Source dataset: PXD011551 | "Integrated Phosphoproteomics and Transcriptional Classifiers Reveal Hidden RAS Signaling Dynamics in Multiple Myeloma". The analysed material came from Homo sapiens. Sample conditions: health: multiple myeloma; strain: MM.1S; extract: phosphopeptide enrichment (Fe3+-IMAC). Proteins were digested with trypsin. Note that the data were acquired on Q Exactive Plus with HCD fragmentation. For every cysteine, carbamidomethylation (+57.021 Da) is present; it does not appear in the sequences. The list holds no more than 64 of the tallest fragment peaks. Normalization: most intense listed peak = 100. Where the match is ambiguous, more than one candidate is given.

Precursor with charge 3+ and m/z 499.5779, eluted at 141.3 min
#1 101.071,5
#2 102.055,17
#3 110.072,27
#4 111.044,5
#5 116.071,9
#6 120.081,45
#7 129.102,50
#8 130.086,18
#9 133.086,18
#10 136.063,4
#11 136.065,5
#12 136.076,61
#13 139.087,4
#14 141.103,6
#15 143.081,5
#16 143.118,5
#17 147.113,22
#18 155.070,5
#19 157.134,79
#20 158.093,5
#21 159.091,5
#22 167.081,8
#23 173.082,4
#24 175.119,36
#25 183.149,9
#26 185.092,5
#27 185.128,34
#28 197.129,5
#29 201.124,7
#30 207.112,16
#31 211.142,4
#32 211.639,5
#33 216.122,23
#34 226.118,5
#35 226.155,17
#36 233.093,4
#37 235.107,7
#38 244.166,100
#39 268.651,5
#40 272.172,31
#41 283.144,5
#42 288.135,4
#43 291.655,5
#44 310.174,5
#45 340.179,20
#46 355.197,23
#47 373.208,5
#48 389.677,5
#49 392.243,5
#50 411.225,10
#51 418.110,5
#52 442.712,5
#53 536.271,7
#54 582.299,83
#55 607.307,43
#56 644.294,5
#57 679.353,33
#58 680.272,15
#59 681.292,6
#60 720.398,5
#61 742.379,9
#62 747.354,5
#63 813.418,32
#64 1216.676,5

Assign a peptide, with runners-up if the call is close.
ARIGS[+79.9663]DPLAYEPK
How sure: almost certain

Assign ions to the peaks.
102.055 imm. E; 129.102 y1-H2O; 130.086 y1-NH3; 136.076 imm. Y; 147.113 y1; 157.134 int(LA-CO); 183.149 int(PL-CO); 185.128 int(LA); 207.112 int(AY-CO); 211.142 int(PL); 226.155 y2-H2O; 235.107 int(AY); 244.166 y2; 291.655 b6-H3PO4^2; 340.179 b7-H3PO4^2; 355.197 y3-H2O; 373.208 y3; 536.271 y4; 582.299 b6-H3PO4; 607.307 y5; 679.353 b7-H3PO4; 680.272 b6; 720.398 y6

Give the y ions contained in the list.
y1, y2, y3, y4, y5 and y6.

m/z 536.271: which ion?
m/z 536.271 corresponds to y4, i.e. the last 4 residues (YEPK), charge 1+.